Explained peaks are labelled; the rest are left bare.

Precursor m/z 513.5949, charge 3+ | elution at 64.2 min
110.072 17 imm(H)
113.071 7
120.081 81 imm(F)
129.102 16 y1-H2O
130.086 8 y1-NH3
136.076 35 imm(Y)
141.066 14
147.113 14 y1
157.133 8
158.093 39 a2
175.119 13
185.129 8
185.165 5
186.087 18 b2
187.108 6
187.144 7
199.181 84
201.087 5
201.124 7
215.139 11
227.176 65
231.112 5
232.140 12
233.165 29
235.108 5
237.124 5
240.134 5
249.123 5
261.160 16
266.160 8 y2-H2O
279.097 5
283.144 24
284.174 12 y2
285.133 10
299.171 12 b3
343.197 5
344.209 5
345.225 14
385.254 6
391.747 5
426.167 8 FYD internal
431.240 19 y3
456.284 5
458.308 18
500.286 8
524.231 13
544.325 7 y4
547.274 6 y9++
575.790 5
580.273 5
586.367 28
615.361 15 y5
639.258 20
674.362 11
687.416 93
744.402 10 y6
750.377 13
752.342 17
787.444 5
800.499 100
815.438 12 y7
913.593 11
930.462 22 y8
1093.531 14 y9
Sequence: NALFYDAEAIFHK
How sure: firm, 99%
Close rivals: none in contention
PTMs: none | Formula: C73H103N17O20 | Monoisotopic mass: 1537.7565 Da | Mass error: +4.1 ppm | Backbone bonds with an ion: 11 of 12 | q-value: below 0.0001 | Observed mass: 1537.763 Da | Order not shown by the fragments: N1-A2
Looks chimeric with: LLITQLIGR, 2+, precursor 513.84. Ions: 175.12 [y1], 227.18 [b2], 232.14 [y2], 345.23 [y3], 458.31 [y4], 586.37 [y5], 687.42 [y6], 800.50 [y7]

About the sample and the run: The specimen is from Maribacter sp. MAR_2009_72. Recorded for this sample: strain: MAR_2009_72 (DSM 29384); material: cells; medium: HaHa_100V with 0.3 g/L casamino acids; treatment: galactose; dose: 2 g/L; time: harvest at OD600 0.25. Peptides were generated by digestion with trypsin. Instrument: Q Exactive HF; fragmentation: HCD.